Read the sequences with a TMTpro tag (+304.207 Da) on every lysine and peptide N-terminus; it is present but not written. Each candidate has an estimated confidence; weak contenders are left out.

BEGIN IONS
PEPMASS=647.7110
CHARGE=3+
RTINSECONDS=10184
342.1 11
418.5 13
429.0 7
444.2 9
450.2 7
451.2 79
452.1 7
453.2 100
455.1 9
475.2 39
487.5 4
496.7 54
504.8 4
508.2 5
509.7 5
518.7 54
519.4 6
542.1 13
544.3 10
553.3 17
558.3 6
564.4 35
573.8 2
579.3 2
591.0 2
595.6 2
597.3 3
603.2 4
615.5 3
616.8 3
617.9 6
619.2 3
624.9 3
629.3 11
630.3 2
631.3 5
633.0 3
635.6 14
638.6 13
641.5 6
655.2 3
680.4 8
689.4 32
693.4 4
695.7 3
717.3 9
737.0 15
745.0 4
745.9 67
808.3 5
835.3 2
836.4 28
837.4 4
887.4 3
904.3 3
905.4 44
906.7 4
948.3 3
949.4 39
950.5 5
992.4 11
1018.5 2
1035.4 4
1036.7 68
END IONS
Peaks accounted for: {"451.2": "y_1", "452.1": "y_1 13C", "453.2": "y_5(2+)", "475.2": "b_6(2+)", "496.7": "y_6(2+)", "518.7": "b_7(2+)", "544.3": "y_7-H2O(2+)", "553.3": "y_7(2+)", "564.4": "y_2", "631.3": "y_9(2+)", "680.4": "b_10-H2O(2+) or b_3", "689.4": "b_10(2+)", "693.4": "y_3", "737.0": "b_11-H2O(2+)", "745.9": "b_11(2+)", "836.4": "b_5", "837.4": "b_5 13C", "887.4": "y_5-H2O", "905.4": "y_5", "949.4": "b_6", "950.5": "b_6 13C", "992.4": "y_6", "1018.5": "b_7-H2O"}
Peptide candidates:
* VQ(+0.98)FGVLSPDELK (95%)
Mods: deamidation on Q2 | Chemical formula: C77[13C]14H147N15[15N]4O26 | Mass error: -0.2 ppm | Explained intensity: 70% | Backbone bonds with an ion: 7 of 11 | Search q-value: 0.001 | Protein match: DNA-directed RNA polymerase II subunit RPB1 (Polr2a, P08775) | Location: 21-32 | Organism: Mus musculus | Measured neutral mass: 1940.111 Da

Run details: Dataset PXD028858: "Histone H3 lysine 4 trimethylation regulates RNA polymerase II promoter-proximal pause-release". Organism(s): Mus musculus. The study asks how acute loss of H3K4me3, induced by auxin-triggered degradation of the SET1/COMPASS subunit DPY30 in mouse embryonic stem cells, affects RNA polymerase II transcription. In this dataset the RNA polymerase II interactome is compared between DMSO-treated (0 h) and auxin-treated (8 h) DPY30-mAID cells, using RNA polymerase II and IgG immunoprecipitations quantified together by TMTpro multiplexing. Experimental condition: strain: E14 embryonic stem cells, DPY30-mAID; material: cells; extract: immunoprecipitate; mixed conditions: vehicle (DMSO) 0 h and auxin 8 h; anti-RNA polymerase II and IgG control pull-downs. The protein sample was treated with trypsin for digestion. Precursors were fragmented using CID; instrument: Orbitrap Fusion Lumos. The fragment scans are low resolution (about ±0.5 m/z).